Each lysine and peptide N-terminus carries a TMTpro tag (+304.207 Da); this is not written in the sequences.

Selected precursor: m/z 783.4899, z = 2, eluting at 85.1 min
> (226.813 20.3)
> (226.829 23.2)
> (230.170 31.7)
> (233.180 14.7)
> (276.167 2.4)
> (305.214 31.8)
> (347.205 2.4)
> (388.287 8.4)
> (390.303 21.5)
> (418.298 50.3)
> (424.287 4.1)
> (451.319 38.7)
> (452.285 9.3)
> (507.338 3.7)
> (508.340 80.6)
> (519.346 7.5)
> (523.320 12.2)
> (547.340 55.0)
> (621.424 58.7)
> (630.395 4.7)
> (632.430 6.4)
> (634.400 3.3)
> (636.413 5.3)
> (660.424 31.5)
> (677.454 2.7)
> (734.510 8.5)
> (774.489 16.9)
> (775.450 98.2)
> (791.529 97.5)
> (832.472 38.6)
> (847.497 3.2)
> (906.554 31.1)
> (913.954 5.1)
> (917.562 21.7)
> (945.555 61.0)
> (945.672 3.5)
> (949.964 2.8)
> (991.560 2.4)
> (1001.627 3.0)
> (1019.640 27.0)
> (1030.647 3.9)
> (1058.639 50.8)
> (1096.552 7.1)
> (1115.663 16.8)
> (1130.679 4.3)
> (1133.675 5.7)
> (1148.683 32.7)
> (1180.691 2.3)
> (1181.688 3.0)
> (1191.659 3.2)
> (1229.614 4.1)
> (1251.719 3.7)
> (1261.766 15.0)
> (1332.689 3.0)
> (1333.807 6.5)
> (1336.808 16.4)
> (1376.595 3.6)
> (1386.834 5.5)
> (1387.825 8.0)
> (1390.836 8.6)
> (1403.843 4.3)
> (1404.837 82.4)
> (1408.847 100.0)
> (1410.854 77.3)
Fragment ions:
451.319,y1
508.340,y2
621.424,y3
734.510,y4
791.529,y5
906.554,y6
1019.640,y7
1148.683,y8
418.298,b1
547.340,b2
660.424,b3
775.450,b4
832.472,b5
945.555,b6
1058.639,b7
1115.663,b8
1001.627,y7-H2O
1130.679,y8-H2O
390.303,a1
519.346,a2
632.430,a3
917.562,a6
1030.647,a7
774.489,prec-H2O^2
305.214,whole tag
Candidate: LELDGLLGK [tentative] or LELDGILGK [tentative]

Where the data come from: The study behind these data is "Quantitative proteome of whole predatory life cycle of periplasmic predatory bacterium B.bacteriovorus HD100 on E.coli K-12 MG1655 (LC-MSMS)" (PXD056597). Material from Bdellovibrio bacteriovorus HD100 was analysed. Sample conditions: strain: HD100 and K-12 MG1655; material: cell pellet; genotype: wild type; medium: Ca/HEPES buffer. enzyme=trypsin. Recorded on Orbitrap Fusion Lumos.